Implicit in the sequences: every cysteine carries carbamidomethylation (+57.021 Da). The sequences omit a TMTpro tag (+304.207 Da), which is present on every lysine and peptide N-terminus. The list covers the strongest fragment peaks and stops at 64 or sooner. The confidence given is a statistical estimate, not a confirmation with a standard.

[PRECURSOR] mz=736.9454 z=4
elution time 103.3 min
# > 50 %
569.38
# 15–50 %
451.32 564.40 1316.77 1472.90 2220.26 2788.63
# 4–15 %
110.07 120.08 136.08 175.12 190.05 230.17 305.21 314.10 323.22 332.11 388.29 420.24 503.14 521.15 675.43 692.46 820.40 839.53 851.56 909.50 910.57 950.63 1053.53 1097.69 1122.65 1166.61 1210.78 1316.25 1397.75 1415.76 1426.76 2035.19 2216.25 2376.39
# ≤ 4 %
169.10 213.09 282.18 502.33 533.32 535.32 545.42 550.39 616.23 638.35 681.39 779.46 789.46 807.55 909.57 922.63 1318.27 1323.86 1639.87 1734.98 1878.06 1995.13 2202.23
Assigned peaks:
  120.08 immonium F
  175.12 y1
  282.18 internal PAI
  305.21 cleaved tag
  569.38 y5
  851.56 b2
  910.57 y8
  922.63 a3
  950.63 b3
  1097.69 b4
  1122.65 y10
  1210.78 b5
  1323.86 b6
  1734.98 y16
  1995.13 y18
  2035.19 b13
  2376.39 b16
ID: KNVFIIGATNRPDIIDPAILR (probable)
PTMs: only the fixed ones; Calculated mass: 2943.7519 Da; Precursor error: +0.2 ppm; Matched intensity: 35%; Cleavages seen: 9 of 20; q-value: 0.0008; Source protein: Transitional endoplasmic reticulum ATPase (Vcp, Q01853); Residues: 615-635; Species: Mus musculus; Measured neutral mass: 2943.752 Da; Stretches of unproven order: K1-N2, G7-R11, P12-D13, I14-D16, P17-L20

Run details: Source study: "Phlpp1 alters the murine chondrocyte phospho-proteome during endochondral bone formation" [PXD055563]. The sample was prepared from Mus musculus. Sample conditions: material: chondrocytes; extract: total protein (unenriched); fraction: 09. Digestion: trypsin. Spectrometer: Orbitrap Fusion Lumos.